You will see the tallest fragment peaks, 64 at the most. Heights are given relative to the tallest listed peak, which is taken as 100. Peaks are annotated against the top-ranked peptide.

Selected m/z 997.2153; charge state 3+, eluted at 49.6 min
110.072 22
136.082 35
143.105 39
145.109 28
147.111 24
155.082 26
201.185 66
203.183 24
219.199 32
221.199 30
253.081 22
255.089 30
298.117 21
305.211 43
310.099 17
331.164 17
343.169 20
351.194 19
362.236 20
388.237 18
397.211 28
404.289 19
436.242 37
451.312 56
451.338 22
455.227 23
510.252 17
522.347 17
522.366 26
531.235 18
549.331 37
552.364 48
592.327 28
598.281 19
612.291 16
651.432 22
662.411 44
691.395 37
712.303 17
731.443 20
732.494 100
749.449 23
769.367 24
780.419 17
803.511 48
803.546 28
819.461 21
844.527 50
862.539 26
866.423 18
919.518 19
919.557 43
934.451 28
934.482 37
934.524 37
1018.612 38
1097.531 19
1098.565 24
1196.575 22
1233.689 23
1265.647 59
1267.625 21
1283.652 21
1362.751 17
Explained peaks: 305.21 intact tag, 436.24 b1, 451.31 y1, 522.35 y2, 549.33 b2, 662.41 b3, 731.44 b4-H2O, 732.49 y4, 749.45 b4, 803.51 y5, 844.53 b5-H2O, 862.54 b5, 919.56 b6, 1018.61 b7, 1233.69 b10, 1362.75 b11
Suggested sequence: (+304.21)-MLLSLGVAGSEPGIEGEEIAPLAK(+304.21)
ID confidence: 90%
PTMs: an iTRAQ 8-plex tag on the N-terminus and an iTRAQ 8-plex tag on K24; Molecular formula: C119[13C]14H225N31[15N]2O41S; Share of listed intensity explained: 33%; Bonds covered: 13 of 23; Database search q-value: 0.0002; Measured neutral mass: 2988.624 Da; Stretches of unproven order: A8-S10, P12-I19, P21-L22

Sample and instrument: Source species: Arachis hypogaea. Recorded for this sample: run type: fraction series; material: shell; extract: high-pH reversed-phase peptide fraction; itraq channels: mixed treatment conditions. Proteins were subjected to digestion with trypsin. Recorded on TripleTOF 5600.